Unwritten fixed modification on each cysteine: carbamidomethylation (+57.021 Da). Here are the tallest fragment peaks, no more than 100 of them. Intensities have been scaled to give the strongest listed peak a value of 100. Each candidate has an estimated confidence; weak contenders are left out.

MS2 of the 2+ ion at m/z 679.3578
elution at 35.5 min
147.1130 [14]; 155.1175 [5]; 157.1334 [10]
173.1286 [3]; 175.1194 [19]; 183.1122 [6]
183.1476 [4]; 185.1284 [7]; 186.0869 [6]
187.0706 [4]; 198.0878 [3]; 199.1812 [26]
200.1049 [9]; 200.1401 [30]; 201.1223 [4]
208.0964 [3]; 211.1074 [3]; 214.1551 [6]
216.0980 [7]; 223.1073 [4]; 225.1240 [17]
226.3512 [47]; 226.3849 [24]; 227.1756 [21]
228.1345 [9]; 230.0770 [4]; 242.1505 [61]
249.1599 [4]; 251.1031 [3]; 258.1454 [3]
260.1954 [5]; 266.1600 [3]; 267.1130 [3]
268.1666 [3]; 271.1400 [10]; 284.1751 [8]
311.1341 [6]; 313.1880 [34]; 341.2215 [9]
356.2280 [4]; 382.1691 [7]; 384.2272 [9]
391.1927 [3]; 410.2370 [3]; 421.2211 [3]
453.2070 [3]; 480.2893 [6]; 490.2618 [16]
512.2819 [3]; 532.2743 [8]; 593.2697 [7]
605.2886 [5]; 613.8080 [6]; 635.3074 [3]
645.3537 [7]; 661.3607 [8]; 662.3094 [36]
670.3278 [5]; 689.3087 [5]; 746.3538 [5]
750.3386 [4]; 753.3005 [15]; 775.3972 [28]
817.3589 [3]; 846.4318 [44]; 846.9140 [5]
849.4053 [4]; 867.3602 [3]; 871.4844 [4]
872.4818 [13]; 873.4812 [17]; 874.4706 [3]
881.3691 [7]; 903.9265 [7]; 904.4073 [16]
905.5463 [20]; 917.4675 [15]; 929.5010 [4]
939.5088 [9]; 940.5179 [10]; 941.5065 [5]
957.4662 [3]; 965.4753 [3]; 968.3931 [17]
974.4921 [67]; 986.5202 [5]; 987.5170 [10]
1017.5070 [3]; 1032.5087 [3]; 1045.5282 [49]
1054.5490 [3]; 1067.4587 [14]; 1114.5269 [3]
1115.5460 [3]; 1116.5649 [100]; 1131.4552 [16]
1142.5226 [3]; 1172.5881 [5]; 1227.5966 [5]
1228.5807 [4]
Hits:
1. LQAAGAALGDVSER	0.99
Modified residues: none; Molecular formula: C56H96N18O21; Monoisotopic mass: 1356.6997 Da; Precursor error: +1.0 ppm; Bond coverage: 12 of 13; From protein: DENN domain-containing protein 1A (DENND1A, Q8TEH3); Protein positions: 724-737; Species: Homo sapiens; Stretches of unproven order: L1-Q2
Annotation:
1116.5649 y(12)
974.4921 y(10)
242.1505 b(2)
1045.5282 y(11)
846.4318 y(8)
662.3094 y(6)
313.1880 b(3)
775.3972 y(7)
175.1194 y(1)
225.1240 b(2)-NH3
490.2618 y(4)
917.4675 y(9)
157.1334 internal AL-CO
271.1400 internal QAA
200.1049 internal QA
384.2272 b(4)
185.1284 internal AL
613.8080 y(13)-H2O 2+
214.1551 a(2)
1227.5966 y(13)-NH3
605.2886 y(5)
356.2280 a(4)
512.2819 b(6)
957.4662 y(10)-NH3
1054.5490 b(12)
391.1927 y(3)

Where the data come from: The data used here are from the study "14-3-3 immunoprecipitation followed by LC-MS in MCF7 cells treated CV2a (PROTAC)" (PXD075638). The sample under study is from Homo sapiens. Conditions of this sample: strain: MCF7; material: cells; extract: pan-14-3-3 immunoprecipitation. The protein sample was treated with trypsin for digestion. Recorded with HCD fragmentation (instrument: Orbitrap Exploris 480).